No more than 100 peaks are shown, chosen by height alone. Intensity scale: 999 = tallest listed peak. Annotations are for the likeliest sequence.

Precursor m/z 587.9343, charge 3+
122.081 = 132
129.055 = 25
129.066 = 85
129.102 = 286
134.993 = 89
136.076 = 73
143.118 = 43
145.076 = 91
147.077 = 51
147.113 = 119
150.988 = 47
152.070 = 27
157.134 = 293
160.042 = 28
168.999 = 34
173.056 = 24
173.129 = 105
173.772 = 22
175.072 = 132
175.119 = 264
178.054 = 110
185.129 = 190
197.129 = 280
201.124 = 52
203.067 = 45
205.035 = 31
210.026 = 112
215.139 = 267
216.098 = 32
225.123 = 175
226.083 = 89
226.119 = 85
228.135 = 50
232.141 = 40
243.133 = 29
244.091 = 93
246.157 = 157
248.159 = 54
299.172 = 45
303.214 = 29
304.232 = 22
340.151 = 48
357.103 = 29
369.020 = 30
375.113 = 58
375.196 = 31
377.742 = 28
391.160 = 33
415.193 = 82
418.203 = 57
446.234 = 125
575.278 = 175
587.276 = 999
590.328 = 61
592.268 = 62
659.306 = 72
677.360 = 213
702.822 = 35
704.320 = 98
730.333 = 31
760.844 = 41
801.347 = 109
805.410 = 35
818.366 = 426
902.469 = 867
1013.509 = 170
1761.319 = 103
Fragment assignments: 175.119 is y1 | 303.214 is y2 | 590.328 is y5 | 677.360 is y6 | 805.410 is y7 | 902.469 is y8 | 659.306 is y12^2 | 702.822 is y13^2 | 243.133 is b2 | 1013.509 is y9-NH3 | 225.123 is b2-H2O | 340.151 is b3-H2O | 215.139 is a2 | 375.113 is DSGD internal
Putative peptide: ELDSGDDQPQSSEAKR, very strong
Modified residues: none | Chemical formula: C69H112N22O32 | Precursor mass error: -0.1 ppm | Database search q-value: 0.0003 | Organism: Saccharomyces cerevisiae

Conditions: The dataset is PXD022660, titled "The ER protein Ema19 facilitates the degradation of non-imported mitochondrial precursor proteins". Species in the dataset: Chlamydomonas reinhardtii and Saccharomyces cerevisiae. Conditions of this sample: material: cell lysate; medium: full medium with 2% glucose; extract: GFP-Trap co-immunoprecipitation, on-bead tryptic digest. Enzymatic digestion was performed using trypsin. Run on Q Exactive HF. These are deconvoluted peaks, so an ion of higher charge, the precursor included, can appear at its 1+ m/z.